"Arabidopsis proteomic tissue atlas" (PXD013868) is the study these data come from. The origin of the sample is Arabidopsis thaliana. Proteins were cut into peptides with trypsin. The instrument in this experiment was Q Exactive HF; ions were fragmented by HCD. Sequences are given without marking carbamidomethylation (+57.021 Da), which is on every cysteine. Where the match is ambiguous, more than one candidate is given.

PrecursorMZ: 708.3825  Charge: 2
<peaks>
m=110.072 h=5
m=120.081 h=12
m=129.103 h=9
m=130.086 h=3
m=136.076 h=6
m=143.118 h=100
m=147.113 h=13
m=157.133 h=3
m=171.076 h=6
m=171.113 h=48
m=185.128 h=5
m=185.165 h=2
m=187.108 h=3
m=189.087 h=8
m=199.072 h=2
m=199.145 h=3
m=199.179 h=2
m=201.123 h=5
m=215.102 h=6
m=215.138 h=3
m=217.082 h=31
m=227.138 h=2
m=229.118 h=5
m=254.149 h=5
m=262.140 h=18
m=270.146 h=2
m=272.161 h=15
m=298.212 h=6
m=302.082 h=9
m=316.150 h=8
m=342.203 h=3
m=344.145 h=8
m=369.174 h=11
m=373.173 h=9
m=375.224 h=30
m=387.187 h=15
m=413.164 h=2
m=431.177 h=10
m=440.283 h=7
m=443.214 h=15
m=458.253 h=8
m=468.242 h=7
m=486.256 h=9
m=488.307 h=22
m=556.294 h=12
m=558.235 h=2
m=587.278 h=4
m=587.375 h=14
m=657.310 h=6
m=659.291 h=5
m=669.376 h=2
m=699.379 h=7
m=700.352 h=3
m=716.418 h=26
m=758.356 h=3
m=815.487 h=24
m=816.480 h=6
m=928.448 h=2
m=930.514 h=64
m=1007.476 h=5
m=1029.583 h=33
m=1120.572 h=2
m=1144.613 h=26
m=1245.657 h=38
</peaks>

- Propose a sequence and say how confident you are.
  GITDVDVEVILDK
Confidence: 0.99
Also possible: none

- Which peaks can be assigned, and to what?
  m/z 143.118: a2
m/z 930.514: y8
m/z 171.113: b2
m/z 1245.657: y11
m/z 1029.583: y9
m/z 217.082: int(TD)
m/z 375.224: y3
m/z 1144.613: y10
m/z 716.418: y6
m/z 815.487: y7
m/z 488.307: y4
m/z 262.140: y2
m/z 443.214: int(VDVE)
m/z 272.161: b3
m/z 387.187: b4
m/z 587.375: y5
m/z 147.113: y1
m/z 369.174: b4-H2O
m/z 431.177: int(TDVD)
m/z 129.103: y1-H2O
m/z 486.256: b5
m/z 189.087: int(TD-CO)
m/z 316.150: int(TDV)
m/z 344.145: int(DVE)
m/z 699.379: p-H2O²⁺
m/z 468.242: b5-H2O
m/z 215.102: int(DV)
m/z 254.149: b3-H2O
m/z 229.118: int(VE)
m/z 201.123: int(VE-CO)
m/z 700.352: b7
m/z 187.108: int(DV-CO)
m/z 130.086: y1-NH3
m/z 215.138: int(IT)
m/z 342.203: int(EVI)
m/z 199.072: int(TD-H2O)